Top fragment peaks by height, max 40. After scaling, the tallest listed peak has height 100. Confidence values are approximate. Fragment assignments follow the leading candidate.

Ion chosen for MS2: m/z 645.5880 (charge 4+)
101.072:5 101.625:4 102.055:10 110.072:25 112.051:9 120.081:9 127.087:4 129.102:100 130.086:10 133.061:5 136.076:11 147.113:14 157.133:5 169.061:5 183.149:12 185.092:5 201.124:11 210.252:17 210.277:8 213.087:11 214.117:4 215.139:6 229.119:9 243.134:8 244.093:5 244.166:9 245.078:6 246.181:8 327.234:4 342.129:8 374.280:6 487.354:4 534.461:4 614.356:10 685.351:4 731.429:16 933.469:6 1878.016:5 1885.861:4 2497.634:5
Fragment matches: 147.11 (y1), 246.18 (y2), 374.28 (y3), 487.35 (y4), 731.43 (y6), 327.23 (b3), 614.36 (b6), 129.10 (y1-H2O), 130.09 (y1-NH3), 244.09 (int. GAD), 102.06 (imm E), 110.07 (imm H)
Proposed peptides:
- KVVESAIANAEHNEGADIDELKVK (probable, 90%)
Elemental formula: C110H183N31O40 | Error: -0.4 ppm | Cleavages seen: 7 of 23 | Protein's organism: Cupriavidus necator | Precursor neutral mass: 2578.323 Da | Order taken from the database: K1-V3, E4-A6, I7-I18, D19-E20

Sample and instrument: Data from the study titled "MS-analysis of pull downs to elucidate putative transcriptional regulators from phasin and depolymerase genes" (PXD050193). The sample material stems from Cupriavidus necator H16. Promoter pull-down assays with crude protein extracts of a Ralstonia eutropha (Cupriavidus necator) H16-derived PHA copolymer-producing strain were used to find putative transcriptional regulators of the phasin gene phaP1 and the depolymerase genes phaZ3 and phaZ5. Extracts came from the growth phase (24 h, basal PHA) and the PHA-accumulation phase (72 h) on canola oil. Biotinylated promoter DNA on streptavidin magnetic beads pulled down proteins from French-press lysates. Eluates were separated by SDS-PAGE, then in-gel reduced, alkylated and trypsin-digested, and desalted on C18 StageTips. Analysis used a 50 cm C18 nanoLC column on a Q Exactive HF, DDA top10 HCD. The sample: strain: Re2058/pCB113 (derived from H16); material: promoter pull-down eluate from crude protein extract; medium: mineral salts medium with canola oil and urea; treatment: promoter DNA pull-down. The peptides result from digestion with trypsin. The instrument was Q Exactive HF. Where isotope peaks gave a fragment's charge, it was converted to its singly charged m/z.